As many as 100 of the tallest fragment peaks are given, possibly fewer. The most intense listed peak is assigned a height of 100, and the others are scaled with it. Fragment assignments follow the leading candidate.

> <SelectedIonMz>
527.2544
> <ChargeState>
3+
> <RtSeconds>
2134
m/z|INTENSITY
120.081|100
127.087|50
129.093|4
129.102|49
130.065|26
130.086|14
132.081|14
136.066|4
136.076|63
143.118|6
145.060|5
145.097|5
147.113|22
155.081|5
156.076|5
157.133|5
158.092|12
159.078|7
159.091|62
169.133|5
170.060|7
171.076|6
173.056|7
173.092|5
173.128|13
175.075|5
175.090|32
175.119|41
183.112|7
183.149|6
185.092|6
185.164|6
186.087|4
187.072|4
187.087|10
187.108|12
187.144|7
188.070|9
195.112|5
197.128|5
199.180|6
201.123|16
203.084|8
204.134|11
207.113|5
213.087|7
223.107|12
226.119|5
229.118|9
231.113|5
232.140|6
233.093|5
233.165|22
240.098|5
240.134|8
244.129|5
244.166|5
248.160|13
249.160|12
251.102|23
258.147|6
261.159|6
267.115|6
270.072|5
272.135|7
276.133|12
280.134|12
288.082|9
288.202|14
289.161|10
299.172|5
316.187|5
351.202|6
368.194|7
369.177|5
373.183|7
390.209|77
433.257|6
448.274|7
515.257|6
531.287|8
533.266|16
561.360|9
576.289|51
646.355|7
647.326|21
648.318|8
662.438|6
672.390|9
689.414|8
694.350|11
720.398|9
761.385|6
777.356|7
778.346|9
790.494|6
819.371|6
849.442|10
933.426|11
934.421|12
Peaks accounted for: immonium F = 120.08, y1-NH3 = 158.09, immonium W = 159.09, y1 = 175.12, b3-NH3++ = 185.09, b2-H2O = 240.13, b2 = 258.15, y2-NH3 = 272.14, y4-NH3++ = 280.13, DGD internal = 288.08, y2 = 289.16, b3-H2O = 368.19, b3-NH3 = 369.18, y3-NH3 = 373.18, y3 = 390.21, b4-H2O = 515.26, b4 = 533.27, y4 = 576.29, b5 = 646.36, y5 = 647.33, b6 = 761.39, y7 = 819.37, b8 = 933.43
Rank 1: KEQFLDGDAWTNR
Chance of being right: 0.99
Lower-ranked matches: none
Modifications: none | Elemental formula: C69H102N20O23 | Calculated monoisotopic mass: 1578.7427 Da | Mass error: -0.8 ppm | Matched intensity: 38% | Cleavages seen: 9 of 12 | Protein: Calreticulin (Calr, P14211) | Taxon: Mus musculus | Measured neutral mass: 1578.741 Da

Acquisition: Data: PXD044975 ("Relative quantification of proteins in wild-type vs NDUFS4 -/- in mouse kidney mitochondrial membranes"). Source species: Mus musculus. Experimental condition: material: kidney mitochondrial membranes; genotype: wild type; health: healthy; time: age 4-5 weeks. Digestion: trypsin. Fragment spectra were generated by HCD and measured on Q Exactive HF.